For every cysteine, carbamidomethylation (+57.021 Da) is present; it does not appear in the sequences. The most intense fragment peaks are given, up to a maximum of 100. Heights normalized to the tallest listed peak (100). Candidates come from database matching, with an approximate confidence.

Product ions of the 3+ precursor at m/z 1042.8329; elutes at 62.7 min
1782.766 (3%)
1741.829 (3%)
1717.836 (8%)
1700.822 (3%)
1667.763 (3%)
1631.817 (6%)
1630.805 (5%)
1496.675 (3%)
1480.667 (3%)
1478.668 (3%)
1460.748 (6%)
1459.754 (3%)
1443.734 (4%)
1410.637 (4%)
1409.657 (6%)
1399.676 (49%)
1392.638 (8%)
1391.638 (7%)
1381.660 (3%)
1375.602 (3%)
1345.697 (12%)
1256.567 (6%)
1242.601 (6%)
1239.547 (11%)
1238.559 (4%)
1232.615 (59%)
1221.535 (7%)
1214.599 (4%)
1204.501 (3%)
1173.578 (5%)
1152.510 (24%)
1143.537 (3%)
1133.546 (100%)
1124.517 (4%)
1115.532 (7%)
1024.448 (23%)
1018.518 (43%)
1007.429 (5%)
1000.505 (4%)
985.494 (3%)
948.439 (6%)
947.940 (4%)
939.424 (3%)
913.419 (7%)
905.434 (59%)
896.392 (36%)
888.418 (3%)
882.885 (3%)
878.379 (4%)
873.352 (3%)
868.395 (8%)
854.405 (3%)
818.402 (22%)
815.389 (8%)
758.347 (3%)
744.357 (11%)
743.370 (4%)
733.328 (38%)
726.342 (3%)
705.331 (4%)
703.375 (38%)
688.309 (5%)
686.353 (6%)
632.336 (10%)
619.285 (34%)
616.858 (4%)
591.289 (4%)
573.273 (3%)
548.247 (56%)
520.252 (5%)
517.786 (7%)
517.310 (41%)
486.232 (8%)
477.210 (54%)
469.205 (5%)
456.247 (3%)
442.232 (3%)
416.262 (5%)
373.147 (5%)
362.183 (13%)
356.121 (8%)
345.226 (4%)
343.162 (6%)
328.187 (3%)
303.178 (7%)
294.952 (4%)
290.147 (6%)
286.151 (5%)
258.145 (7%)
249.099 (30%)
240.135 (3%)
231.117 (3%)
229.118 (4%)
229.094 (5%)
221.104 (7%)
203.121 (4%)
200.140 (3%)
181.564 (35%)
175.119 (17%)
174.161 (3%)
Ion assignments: 175.12 (y1 +R) | 303.18 (y2 +Q) | 416.26 (y3 +L) | 517.31 (y4 +T) | 632.34 (y5 +D) | 703.38 (y6 +A) | 818.40 (y7 +D) | 905.43 (y8 +S) | 1018.52 (y9 +L) | 1133.55 (y10 +D) | 1232.62 (y11 +V) | 1345.70 (y12 +L) | 1459.75 (y13 +N) | 1630.81 (y15 +GN) | 1717.84 (y16 +S) | 249.10 (b2 +[Gln->pyro-Glu]-QH) | 362.18 (b3 +L) | 477.21 (b4 +D) | 548.25 (b5 +A) | 619.29 (b6 +A) | 733.33 (b7 +N) | 896.39 (b8 +Y) | 1024.45 (b9 +Q) | 1152.51 (b10 +Q) | 1239.55 (b11 +S) | 1409.66 (b12 +K[Acetyl]) | 705.33 (b12++) | 1496.68 (b13 +S) | 947.94 (b17++) | 286.15 (y2-NH3) | 686.35 (y6-NH3) | 1000.51 (y9-H2O) | 1115.53 (y10-H2O) | 1214.60 (y11-H2O) | 1700.82 (y16-NH3) | 878.38 (b8-H2O) | 1007.43 (b9-NH3) | 1221.54 (b11-H2O) | 1391.64 (b12-H2O) | 1478.67 (b13-H2O) | 882.89 (b16-NH3++) | 939.42 (b17-NH3++) | 221.10 (a2) | 520.25 (a5) | 591.29 (a6) | 868.40 (a8) | 1124.52 (a10) | 1381.66 (a12) | 229.09 (int. NN) | 229.12 (int. LD) | 240.14 (int. SK[Acetyl]-H2O) | 258.15 (int. SK[Acetyl]) | 328.19 (int. LVD) | 373.15 (int. SGNN) | 442.23 (int. NLVD) | 948.44 (b17++ isotope) | 1392.64 (b12-H2O isotope) | 1631.82 (y15 isotope)
Peptide call: [Gln->pyro-Glu]-QHLDAANYQQSK[Acetyl]SGNNLVDLSDADTLQR
Assignment confidence: 99%
PTMs: cyclisation to pyroglutamate on the N-terminus and acetylation on K12 | Formula: C130H204N40O50 | Calculated mass: 3125.4650 Da | Matched intensity: 77% | Backbone bonds with an ion: 25 of 27 | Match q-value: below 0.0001 | Taxon: Saccharomyces cerevisiae

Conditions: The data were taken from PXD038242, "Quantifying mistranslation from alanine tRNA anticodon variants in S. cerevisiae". Organism of origin: Saccharomyces cerevisiae. Sample conditions: material: cells; medium: medium lacking leucine and uracil. Enzymatic digestion was performed using trypsin. Fragmentation: HCD; instrument: Orbitrap Eclipse.